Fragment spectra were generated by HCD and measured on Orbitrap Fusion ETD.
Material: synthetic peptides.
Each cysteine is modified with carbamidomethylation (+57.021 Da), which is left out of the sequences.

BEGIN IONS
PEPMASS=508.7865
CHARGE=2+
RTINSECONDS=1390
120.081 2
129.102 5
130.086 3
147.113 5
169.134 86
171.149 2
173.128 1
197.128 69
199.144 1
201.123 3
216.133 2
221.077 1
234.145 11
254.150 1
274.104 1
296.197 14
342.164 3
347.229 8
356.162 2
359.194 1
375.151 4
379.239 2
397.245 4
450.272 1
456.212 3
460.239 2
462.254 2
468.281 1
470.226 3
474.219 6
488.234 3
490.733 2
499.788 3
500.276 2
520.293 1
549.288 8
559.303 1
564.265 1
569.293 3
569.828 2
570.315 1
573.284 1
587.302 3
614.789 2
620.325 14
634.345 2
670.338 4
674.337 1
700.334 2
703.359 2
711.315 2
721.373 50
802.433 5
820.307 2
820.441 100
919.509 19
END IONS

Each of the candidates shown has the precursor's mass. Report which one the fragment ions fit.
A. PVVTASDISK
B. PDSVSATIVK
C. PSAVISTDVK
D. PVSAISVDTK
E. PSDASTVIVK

Option: A; peptide: PVVTASDISK. Matched b and y ion counts: 14 for A, 2 for B, 5 for C, 7 for D and 2 for E.

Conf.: firm, 99%
Marked peaks: 129.102 -> y(1)-18, 130.086 -> y(1)-17, 147.113 -> y(1), 169.134 -> a(2), 171.149 -> internal VV-28, 173.128 -> internal VT-28, 197.128 -> b(2), 199.144 -> internal VV, 201.123 -> internal VT, 216.133 -> y(2)-18, 234.145 -> y(2), 274.104 -> internal ASD, 296.197 -> b(3), 347.229 -> y(3), 359.194 -> internal VTAS, 375.151 -> internal TASD, 397.245 -> b(4), 450.272 -> b(5)-18, 462.254 -> y(4), 468.281 -> b(5), 500.276 -> p-17(2+), 549.288 -> y(5), 620.325 -> y(6), 670.338 -> b(7), 703.359 -> y(7)-18, 721.373 -> y(7), 802.433 -> y(8)-18, 820.441 -> y(8), 919.509 -> y(9)